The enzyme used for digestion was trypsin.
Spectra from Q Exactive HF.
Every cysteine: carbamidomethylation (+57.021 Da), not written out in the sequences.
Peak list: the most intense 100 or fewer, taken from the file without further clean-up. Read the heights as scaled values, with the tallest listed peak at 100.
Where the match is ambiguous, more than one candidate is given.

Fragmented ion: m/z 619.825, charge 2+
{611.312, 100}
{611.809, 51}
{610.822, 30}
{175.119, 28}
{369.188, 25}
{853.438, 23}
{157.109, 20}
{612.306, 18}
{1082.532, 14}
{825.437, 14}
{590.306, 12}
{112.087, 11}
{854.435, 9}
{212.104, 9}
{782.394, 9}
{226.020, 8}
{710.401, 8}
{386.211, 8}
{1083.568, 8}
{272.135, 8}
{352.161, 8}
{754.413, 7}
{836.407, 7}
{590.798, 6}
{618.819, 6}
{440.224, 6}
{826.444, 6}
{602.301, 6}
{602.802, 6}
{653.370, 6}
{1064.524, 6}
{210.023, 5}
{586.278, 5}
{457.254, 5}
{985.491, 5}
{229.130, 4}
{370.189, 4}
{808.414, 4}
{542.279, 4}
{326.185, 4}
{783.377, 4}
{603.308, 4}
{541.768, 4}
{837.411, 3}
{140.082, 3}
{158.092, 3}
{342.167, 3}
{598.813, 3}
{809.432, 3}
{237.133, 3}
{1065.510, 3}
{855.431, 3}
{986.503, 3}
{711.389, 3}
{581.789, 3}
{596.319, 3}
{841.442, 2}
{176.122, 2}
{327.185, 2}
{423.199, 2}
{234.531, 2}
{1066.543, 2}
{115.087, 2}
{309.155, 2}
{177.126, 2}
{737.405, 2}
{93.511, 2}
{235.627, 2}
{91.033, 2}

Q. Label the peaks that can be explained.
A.
112.087 → imm R-NH3
157.109 → y1-H2O
158.092 → y1-NH3
175.119 → y1
176.122 → y1 13C
212.104 → PN internal
237.133 → b2-NH3
272.135 → y2-NH3
342.167 → b7(2+)
369.188 → y3-NH3
370.189 → y3-NH3 13C
386.211 → y3
440.224 → y4-NH3
457.254 → y4
541.768 → y11(2+)
586.278 → b6
610.822 → precursor-H2O(2+)
611.312 → precursor-NH3(2+)
611.809 → precursor-NH3(2+) 13C
612.306 → precursor-NH3(2+) 13C2
653.370 → y6
710.401 → y7
782.394 → b8
825.437 → a9
826.444 → a9 13C
836.407 → b9-NH3
837.411 → b9-NH3 13C
841.442 → y8
853.438 → b9
854.435 → b9 13C
855.431 → b9 13C2
985.491 → y10
986.503 → y10 13C
1064.524 → b11
1065.510 → y11-NH3
1082.532 → y11

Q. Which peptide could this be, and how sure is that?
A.
#1 RPGSMGPVAPNR (high, 99%)

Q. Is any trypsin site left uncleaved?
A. No site was missed.